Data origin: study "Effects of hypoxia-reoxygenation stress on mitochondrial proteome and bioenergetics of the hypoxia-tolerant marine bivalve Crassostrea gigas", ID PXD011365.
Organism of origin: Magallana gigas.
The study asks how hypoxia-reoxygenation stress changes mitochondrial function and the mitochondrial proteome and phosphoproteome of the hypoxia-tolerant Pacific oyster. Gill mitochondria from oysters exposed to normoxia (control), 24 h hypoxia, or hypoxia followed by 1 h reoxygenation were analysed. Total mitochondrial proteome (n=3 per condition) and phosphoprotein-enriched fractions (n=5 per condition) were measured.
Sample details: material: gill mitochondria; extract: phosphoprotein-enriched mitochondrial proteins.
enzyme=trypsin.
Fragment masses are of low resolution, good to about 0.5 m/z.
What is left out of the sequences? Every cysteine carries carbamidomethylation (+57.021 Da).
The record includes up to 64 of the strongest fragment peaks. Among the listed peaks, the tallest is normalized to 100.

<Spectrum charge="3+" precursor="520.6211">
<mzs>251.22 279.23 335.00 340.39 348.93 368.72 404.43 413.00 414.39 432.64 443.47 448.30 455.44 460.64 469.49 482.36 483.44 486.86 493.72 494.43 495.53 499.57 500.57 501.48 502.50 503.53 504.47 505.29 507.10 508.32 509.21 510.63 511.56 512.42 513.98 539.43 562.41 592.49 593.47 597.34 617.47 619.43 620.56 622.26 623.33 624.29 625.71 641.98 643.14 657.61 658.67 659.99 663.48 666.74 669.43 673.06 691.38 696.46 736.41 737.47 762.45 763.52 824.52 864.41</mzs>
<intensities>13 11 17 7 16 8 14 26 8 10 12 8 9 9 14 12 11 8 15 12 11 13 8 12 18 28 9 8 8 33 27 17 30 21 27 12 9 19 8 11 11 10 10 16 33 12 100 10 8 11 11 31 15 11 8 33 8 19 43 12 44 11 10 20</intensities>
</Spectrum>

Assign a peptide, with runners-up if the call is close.
LKIQNVQLTDEMK - near certain, 99%

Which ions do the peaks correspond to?
623.33 [y5] | 736.41 [y6] | 368.72 [y6++] | 864.41 [y7] | 482.36 [y8++] | 539.43 [y9++] | 659.99 [y11++] | 597.34 [b5] | 696.46 [b6] | 348.93 [b6++] | 824.52 [b7] | 413.00 [b7++] | 469.49 [b8++] | 641.98 [b11++] | 624.29 [y5 13C] | 737.47 [y6 13C]

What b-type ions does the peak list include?
b5, b6, b7, b8 and b11.

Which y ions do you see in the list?
y5, y6, y7, y8, y9 and y11.